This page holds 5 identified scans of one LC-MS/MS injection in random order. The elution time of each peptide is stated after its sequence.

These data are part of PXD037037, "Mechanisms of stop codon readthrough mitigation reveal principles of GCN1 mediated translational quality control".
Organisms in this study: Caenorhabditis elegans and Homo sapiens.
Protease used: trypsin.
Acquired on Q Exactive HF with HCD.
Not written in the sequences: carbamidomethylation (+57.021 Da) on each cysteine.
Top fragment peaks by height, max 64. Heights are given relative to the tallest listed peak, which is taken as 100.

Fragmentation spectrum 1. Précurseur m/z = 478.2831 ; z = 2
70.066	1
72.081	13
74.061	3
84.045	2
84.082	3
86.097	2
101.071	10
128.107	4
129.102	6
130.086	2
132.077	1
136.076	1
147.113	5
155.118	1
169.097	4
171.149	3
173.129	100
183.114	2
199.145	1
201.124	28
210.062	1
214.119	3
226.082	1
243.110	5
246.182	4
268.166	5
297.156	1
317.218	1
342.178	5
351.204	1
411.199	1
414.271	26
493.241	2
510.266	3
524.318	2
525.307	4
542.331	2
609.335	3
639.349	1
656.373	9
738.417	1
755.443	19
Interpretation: TVVNQPAVK, 99%
Marked peaks:
70.066	1 (P immonium)
72.081	13 (V immonium)
74.061	3 (a1)
84.045	2 (Q-NH3 immonium)
84.082	3 (K-NH3 immonium)
86.097	2 (?)
101.071	10 (Q immonium)
128.107	4 (?)
129.102	6 (y1-H2O)
130.086	2 (y1-NH3)
132.077	1 (?)
136.076	1 (?)
147.113	5 (y1)
155.118	1 (?)
169.097	4 (internal PA)
171.149	3 (internal VV-CO)
173.129	100 (a2)
183.114	2 (b2-H2O)
199.145	1 (internal VV)
201.124	28 (b2)
210.062	1 (?)
214.119	3 (internal VN)
226.082	1 (?)
243.110	5 (internal NQ)
246.182	4 (y2)
268.166	5 (internal PAV)
297.156	1 (internal QPA)
317.218	1 (y3)
342.178	5 (internal VNQ)
351.204	1 (?)
411.199	1 (internal NQPA)
414.271	26 (y4)
493.241	2 (?)
510.266	3 (?)
524.318	2 (?)
525.307	4 (y5-NH3)
542.331	2 (y5)
609.335	3 (?)
639.349	1 (b6)
656.373	9 (y6)
738.417	1 (y7-NH3)
755.443	19 (y7)
Retention time: 31.6 min

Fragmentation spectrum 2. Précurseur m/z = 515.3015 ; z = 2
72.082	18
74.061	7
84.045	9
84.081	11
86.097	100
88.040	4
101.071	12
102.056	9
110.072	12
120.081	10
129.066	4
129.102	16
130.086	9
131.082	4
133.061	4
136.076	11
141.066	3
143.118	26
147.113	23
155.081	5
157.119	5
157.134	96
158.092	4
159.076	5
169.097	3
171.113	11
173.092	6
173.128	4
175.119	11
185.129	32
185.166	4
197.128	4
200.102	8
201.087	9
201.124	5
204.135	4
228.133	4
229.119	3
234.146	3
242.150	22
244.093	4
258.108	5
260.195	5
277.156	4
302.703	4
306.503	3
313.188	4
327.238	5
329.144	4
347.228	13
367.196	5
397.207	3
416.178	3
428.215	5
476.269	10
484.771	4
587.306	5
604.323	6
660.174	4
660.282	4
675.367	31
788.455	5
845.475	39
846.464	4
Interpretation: ALGIAQESLK, 99%
Marked peaks:
72.082	18 (?)
74.061	7 (?)
84.045	9 (E-H2O immonium)
84.081	11 (K-NH3 immonium)
86.097	100 (L/I immonium)
88.040	4 (?)
101.071	12 (Q immonium)
102.056	9 (E immonium)
110.072	12 (?)
120.081	10 (?)
129.066	4 (?)
129.102	16 (y1-H2O)
130.086	9 (y1-NH3)
131.082	4 (?)
133.061	4 (?)
136.076	11 (?)
141.066	3 (?)
143.118	26 (internal LG-CO)
147.113	23 (y1)
155.081	5 (?)
157.119	5 (?)
157.134	96 (a2)
158.092	4 (?)
159.076	5 (?)
169.097	3 (?)
171.113	11 (internal LG)
173.092	6 (?)
173.128	4 (internal SL-CO)
175.119	11 (?)
185.129	32 (b2)
185.166	4 (?)
197.128	4 (?)
200.102	8 (internal AQ)
201.087	9 (?)
201.124	5 (internal SL)
204.135	4 (?)
228.133	4 (?)
229.119	3 (?)
234.146	3 (?)
242.150	22 (b3)
244.093	4 (?)
258.108	5 (internal QE)
260.195	5 (y2)
277.156	4 (?)
302.703	4 (?)
306.503	3 (?)
313.188	4 (internal IAQ)
327.238	5 (?)
329.144	4 (internal AQE)
347.228	13 (y3)
367.196	5 (?)
397.207	3 (?)
416.178	3 (internal AQES)
428.215	5 (?)
476.269	10 (y4)
484.771	4 (?)
587.306	5 (y5-NH3)
604.323	6 (y5)
660.174	4 (?)
660.282	4 (?)
675.367	31 (y6)
788.455	5 (y7)
845.475	39 (y8)
846.464	4 (?)
Retention time: 70.7 min

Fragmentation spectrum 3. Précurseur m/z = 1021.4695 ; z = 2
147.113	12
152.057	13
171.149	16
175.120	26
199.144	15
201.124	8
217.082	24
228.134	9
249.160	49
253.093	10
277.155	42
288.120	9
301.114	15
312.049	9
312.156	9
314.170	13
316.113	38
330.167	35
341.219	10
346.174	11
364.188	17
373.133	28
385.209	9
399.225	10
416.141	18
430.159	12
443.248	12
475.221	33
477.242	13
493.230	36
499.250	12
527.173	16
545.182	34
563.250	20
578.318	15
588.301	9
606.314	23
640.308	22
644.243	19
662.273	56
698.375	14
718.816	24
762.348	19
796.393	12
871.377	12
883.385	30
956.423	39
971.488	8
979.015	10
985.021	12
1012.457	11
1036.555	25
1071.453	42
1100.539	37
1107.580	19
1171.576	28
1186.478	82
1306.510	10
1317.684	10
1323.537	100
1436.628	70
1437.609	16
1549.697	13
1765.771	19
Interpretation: YISEILHDDCGVYSNTR, 99%
Marked peaks:
147.113	12 (?)
152.057	13 (?)
171.149	16 (?)
175.120	26 (y1)
199.144	15 (?)
201.124	8 (internal IS)
217.082	24 (internal SE)
228.134	9 (?)
249.160	49 (a2)
253.093	10 (internal HD)
277.155	42 (b2)
288.120	9 (?)
301.114	15 (?)
312.049	9 (?)
312.156	9 (internal ISE-H2O)
314.170	13 (?)
316.113	38 (?)
330.167	35 (internal ISE)
341.219	10 (?)
346.174	11 (b3-H2O)
364.188	17 (b3)
373.133	28 (?)
385.209	9 (?)
399.225	10 (?)
416.141	18 (?)
430.159	12 (?)
443.248	12 (internal ISEI)
475.221	33 (b4-H2O)
477.242	13 (y4)
493.230	36 (b4)
499.250	12 (?)
527.173	16 (?)
545.182	34 (?)
563.250	20 (?)
578.318	15 (a5)
588.301	9 (b5-H2O)
606.314	23 (b5)
640.308	22 (y5)
644.243	19 (?)
662.273	56 (y11(2+))
698.375	14 (?)
718.816	24 (y12(2+))
762.348	19 (?)
796.393	12 (y7)
871.377	12 (?)
883.385	30 (y15(2+))
956.423	39 (y8)
971.488	8 (b8)
979.015	10 (?)
985.021	12 (?)
1012.457	11 (precursor-H2O(2+))
1036.555	25 (?)
1071.453	42 (y9)
1100.539	37 (?)
1107.580	19 (?)
1171.576	28 (?)
1186.478	82 (y10)
1306.510	10 (y11-NH3)
1317.684	10 (?)
1323.537	100 (y11)
1436.628	70 (y12)
1437.609	16 (?)
1549.697	13 (y13)
1765.771	19 (y15)
Retention time: 92.7 min

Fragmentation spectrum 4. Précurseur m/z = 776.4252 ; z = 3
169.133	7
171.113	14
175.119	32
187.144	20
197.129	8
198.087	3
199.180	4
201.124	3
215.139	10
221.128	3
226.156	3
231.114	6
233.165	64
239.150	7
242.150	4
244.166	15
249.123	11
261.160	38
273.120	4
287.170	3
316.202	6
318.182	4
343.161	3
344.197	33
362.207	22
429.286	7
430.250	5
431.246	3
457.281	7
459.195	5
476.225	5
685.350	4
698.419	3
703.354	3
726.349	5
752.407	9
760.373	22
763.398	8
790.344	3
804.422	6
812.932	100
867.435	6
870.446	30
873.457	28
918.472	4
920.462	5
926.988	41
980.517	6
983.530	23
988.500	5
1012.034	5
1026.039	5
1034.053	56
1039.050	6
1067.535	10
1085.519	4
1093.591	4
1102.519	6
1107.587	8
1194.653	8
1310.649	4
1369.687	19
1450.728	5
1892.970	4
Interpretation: LFTILDVRPAVNDIGNIWDR, 99%
Marked peaks:
169.133	7 (?)
171.113	14 (internal AV)
175.119	32 (y1)
187.144	20 (internal TI-CO)
197.129	8 (internal TI-H2O)
198.087	3 (?)
199.180	4 (?)
201.124	3 (?)
215.139	10 (internal TI)
221.128	3 (internal FT-CO)
226.156	3 (?)
231.114	6 (internal FT-H2O)
233.165	64 (a2)
239.150	7 (?)
242.150	4 (?)
244.166	15 (?)
249.123	11 (internal FT)
261.160	38 (b2)
273.120	4 (y2-NH3)
287.170	3 (?)
316.202	6 (?)
318.182	4 (?)
343.161	3 (internal NDI)
344.197	33 (b3-H2O)
362.207	22 (b3)
429.286	7 (?)
430.250	5 (?)
431.246	3 (?)
457.281	7 (b4-H2O)
459.195	5 (y3-NH3)
476.225	5 (y3)
685.350	4 (y12(2+))
698.419	3 (?)
703.354	3 (y5)
726.349	5 (?)
752.407	9 (?)
760.373	22 (y6)
763.398	8 (y13(2+))
790.344	3 (?)
804.422	6 (y14-NH3(2+))
812.932	100 (y14(2+))
867.435	6 (?)
870.446	30 (y15(2+))
873.457	28 (y7)
918.472	4 (y16-NH3(2+))
920.462	5 (?)
926.988	41 (y16(2+))
980.517	6 (?)
983.530	23 (y17(2+))
988.500	5 (?)
1012.034	5 (?)
1026.039	5 (?)
1034.053	56 (y18(2+))
1039.050	6 (?)
1067.535	10 (?)
1085.519	4 (?)
1093.591	4 (?)
1102.519	6 (y9)
1107.587	8 (y19(2+))
1194.653	8 (?)
1310.649	4 (?)
1369.687	19 (y12)
1450.728	5 (?)
1892.970	4 (?)
Retention time: 142.9 min

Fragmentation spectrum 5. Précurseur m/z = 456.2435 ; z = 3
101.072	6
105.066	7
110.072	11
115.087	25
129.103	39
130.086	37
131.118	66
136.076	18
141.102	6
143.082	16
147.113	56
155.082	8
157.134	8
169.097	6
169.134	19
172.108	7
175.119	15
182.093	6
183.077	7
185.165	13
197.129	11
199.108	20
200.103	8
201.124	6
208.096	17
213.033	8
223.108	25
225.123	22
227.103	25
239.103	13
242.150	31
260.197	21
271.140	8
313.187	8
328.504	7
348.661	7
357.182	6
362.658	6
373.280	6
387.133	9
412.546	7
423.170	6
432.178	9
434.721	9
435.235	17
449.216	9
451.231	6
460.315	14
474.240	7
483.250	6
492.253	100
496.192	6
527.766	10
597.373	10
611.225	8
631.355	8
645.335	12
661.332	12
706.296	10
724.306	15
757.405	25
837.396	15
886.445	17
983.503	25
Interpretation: LQAAPECHSLLK, 99%
Marked peaks:
101.072	6 (Q immonium)
105.066	7 (?)
110.072	11 (H immonium)
115.087	25 (internal AA-CO)
129.103	39 (y1-H2O)
130.086	37 (y1-NH3)
131.118	66 (?)
136.076	18 (?)
141.102	6 (internal AP-CO)
143.082	16 (internal AA)
147.113	56 (y1)
155.082	8 (?)
157.134	8 (?)
169.097	6 (internal AP)
169.134	19 (?)
172.108	7 (internal QA-CO)
175.119	15 (?)
182.093	6 (?)
183.077	7 (?)
185.165	13 (?)
197.129	11 (?)
199.108	20 (internal PE-CO)
200.103	8 (internal QA)
201.124	6 (internal SL)
208.096	17 (?)
213.033	8 (?)
223.108	25 (?)
225.123	22 (b2-NH3)
227.103	25 (internal PE)
239.103	13 (?)
242.150	31 (b2)
260.197	21 (y2)
271.140	8 (internal QAA)
313.187	8 (b3)
328.504	7 (?)
348.661	7 (?)
357.182	6 (?)
362.658	6 (?)
373.280	6 (y3)
387.133	9 (internal PEC)
412.546	7 (?)
423.170	6 (?)
432.178	9 (?)
434.721	9 (y7-H2O(2+))
435.235	17 (?)
449.216	9 (?)
451.231	6 (?)
460.315	14 (y4)
474.240	7 (?)
483.250	6 (y8-H2O(2+))
492.253	100 (y8(2+))
496.192	6 (?)
527.766	10 (y9(2+))
597.373	10 (y5)
611.225	8 (internal PECHS)
631.355	8 (?)
645.335	12 (?)
661.332	12 (?)
706.296	10 (?)
724.306	15 (internal PECHSL)
757.405	25 (y6)
837.396	15 (?)
886.445	17 (y7)
983.503	25 (y8)
Retention time: 55.4 min